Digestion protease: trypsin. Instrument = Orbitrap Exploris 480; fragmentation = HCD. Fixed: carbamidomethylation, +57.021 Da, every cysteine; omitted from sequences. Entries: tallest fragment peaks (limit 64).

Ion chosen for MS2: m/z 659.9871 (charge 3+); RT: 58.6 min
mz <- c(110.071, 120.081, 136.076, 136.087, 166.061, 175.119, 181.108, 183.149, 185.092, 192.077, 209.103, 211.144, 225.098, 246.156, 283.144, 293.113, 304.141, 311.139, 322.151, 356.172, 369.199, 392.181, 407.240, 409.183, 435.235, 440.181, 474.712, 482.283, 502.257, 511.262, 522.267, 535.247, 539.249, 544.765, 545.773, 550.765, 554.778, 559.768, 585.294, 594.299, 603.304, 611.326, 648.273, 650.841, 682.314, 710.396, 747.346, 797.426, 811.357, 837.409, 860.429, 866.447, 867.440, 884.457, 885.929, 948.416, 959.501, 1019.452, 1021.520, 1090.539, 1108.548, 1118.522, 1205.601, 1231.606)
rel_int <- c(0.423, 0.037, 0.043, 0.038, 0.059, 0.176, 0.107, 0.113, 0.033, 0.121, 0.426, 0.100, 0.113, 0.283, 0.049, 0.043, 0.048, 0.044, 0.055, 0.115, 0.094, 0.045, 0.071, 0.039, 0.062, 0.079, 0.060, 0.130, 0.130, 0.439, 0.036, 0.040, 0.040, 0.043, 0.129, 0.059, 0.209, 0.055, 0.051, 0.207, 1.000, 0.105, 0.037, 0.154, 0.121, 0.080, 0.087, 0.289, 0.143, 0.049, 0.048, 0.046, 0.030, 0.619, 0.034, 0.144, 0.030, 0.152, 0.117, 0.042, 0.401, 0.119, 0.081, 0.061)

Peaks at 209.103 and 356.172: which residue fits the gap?
Delta = 147.069; match: phenylalanine (F) (residue mass 147.068).

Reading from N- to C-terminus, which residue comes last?
Arginine (R).

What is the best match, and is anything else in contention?
  AHFYEVIVAHEFSSDAR [high, 99%]

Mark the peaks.
* 110.071 = imm. H
* 120.081 = imm. F
* 136.076 = imm. Y
* 175.119 = y1
* 181.108 = a2
* 209.103 = b2
* 246.156 = y2
* 356.172 = b3
* 392.181 = internal YEV
* 440.181 = internal FYE
* 474.712 = y8^2
* 535.247 = y5
* 539.249 = internal FYEV
* 550.765 = y10-18^2
* 559.768 = y10^2
* 648.273 = b5
* 682.314 = y6
* 747.346 = b6
* 811.357 = y7
* 860.429 = b7
* 948.416 = y8
* 959.501 = b8
* 1019.452 = y9
* 1118.522 = y10
* 1231.606 = y11